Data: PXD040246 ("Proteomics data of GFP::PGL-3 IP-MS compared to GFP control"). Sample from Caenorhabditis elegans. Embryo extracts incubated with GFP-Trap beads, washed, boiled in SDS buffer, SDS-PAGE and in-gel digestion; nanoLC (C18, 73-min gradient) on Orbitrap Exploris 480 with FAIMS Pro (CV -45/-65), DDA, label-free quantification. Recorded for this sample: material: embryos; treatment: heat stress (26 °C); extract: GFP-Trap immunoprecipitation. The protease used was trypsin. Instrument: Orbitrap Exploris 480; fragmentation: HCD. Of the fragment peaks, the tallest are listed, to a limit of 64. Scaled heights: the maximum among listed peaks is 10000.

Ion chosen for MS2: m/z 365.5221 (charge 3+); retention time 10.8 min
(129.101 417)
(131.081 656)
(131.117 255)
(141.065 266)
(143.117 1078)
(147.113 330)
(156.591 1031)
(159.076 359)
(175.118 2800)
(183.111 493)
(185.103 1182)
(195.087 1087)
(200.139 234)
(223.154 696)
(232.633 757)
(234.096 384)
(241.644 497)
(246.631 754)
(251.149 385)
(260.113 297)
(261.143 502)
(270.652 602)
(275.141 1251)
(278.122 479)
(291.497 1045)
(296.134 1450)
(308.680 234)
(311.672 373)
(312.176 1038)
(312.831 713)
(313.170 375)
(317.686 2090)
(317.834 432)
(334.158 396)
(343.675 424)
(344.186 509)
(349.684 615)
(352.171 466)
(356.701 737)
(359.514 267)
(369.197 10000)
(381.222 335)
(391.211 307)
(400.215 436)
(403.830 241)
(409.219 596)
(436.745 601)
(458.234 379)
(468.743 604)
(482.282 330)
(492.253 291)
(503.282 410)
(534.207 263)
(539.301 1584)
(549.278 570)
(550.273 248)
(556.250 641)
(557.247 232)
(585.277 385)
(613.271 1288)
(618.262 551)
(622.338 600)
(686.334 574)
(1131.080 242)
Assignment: GTHIM(ox)GIGHR (0.99)
Chemical formula: C45H75N17O13S
Theoretical neutral mass: 1093.5451 Da
Precursor mass error: -0.6 ppm
Intensity explained: 68%
Cleavages seen: 8 of 9
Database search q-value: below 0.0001
From protein: ATP-citrate synthase (acly-2, P90731)
Residues: 963-972
Order not shown by the fragments: G1-T2
What each peak is:
(129.101 417) unknown
(131.081 656) a2
(131.117 255) unknown
(141.065 266) b2-H2O
(143.117 1078) unknown
(147.113 330) unknown
(156.591 1031) y2^2
(159.076 359) b2
(175.118 2800) y1
(183.111 493) unknown
(185.103 1182) y3^2
(195.087 1087) internal GH
(200.139 234) unknown
(223.154 696) internal HI-CO
(232.633 757) unknown
(234.096 384) unknown
(241.644 497) y4^2
(246.631 754) unknown
(251.149 385) internal HI
(260.113 297) unknown
(261.143 502) unknown
(270.652 602) unknown
(275.141 1251) unknown
(278.122 479) b3-H2O
(291.497 1045) unknown
(296.134 1450) b3
(308.680 234) unknown
(311.672 373) y6-CH4SO^2
(312.176 1038) y2
(312.831 713) y8^3
(313.170 375) unknown
(317.686 2090) unknown
(317.834 432) unknown
(334.158 396) unknown
(343.675 424) y6^2
(344.186 509) precursor-CH4SO^3
(349.684 615) unknown
(352.171 466) y3-NH3
(356.701 737) unknown
(359.514 267) precursor-H2O^3
(369.197 10000) y3
(381.222 335) a4
(391.211 307) b4-H2O
(400.215 436) y7^2
(403.830 241) unknown
(409.219 596) b4
(436.745 601) y8-CH4SO^2
(458.234 379) unknown
(468.743 604) y8^2
(482.282 330) y4
(492.253 291) b5-CH4SO
(503.282 410) unknown
(534.207 263) unknown
(539.301 1584) y5
(549.278 570) b6-CH4SO
(550.273 248) unknown
(556.250 641) b5
(557.247 232) unknown
(585.277 385) a6
(613.271 1288) b6
(618.262 551) unknown
(622.338 600) y6-CH4SO
(686.334 574) y6
(1131.080 242) unknown